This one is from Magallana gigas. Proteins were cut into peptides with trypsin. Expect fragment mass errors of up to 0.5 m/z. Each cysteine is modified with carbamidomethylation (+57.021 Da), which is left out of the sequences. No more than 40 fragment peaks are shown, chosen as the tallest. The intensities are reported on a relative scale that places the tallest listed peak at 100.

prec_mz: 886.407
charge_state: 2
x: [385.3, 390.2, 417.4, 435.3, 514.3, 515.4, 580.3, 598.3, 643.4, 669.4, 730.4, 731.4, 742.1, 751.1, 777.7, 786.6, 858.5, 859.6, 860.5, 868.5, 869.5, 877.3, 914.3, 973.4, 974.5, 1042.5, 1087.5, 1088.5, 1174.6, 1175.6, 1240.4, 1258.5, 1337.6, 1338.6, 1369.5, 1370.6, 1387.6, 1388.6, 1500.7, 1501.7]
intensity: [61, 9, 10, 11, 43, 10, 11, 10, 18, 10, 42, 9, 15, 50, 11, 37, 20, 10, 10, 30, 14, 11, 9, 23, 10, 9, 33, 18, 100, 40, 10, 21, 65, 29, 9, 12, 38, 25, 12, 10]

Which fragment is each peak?
y3 +PLR 385.3; y4 +E 514.3; y5 +E 643.4; y6 +S 730.4; y7 +Q 858.5; y8 +D 973.4; y9 +N 1087.5; y10 +S 1174.6; y11 +Y 1337.6; y11++ 669.4; y12 +Y 1500.7; y12++ 751.1; y13++ +A 786.6; b4 435.3; b5 +Y 598.3; b8 +SND 914.3; b9 +Q 1042.5; b11 +SE 1258.5; b12 +E 1387.6; b4-H2O 417.4; b5-H2O 580.3; b12-H2O 1369.5; b12-NH3 1370.6; prec-H2O++ 877.3; y4 iso1 515.4; y6 iso1 731.4; y7 iso1 859.6; y8 iso1 974.5; y9 iso1 1088.5; y10 iso1 1175.6; y11 iso1 1338.6; b12 iso1 1388.6; y12 iso1 1501.7

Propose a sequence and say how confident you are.
SLAYYSNDQSEEPLR
Confidence: 99%

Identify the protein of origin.
Pleckstrin-like protein domain-containing family A member 2 (CGI_10023922, K1RM81), residues 385 to 399 (not unique: other genes encoding it, 5).

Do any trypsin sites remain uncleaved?
The peptide contains none.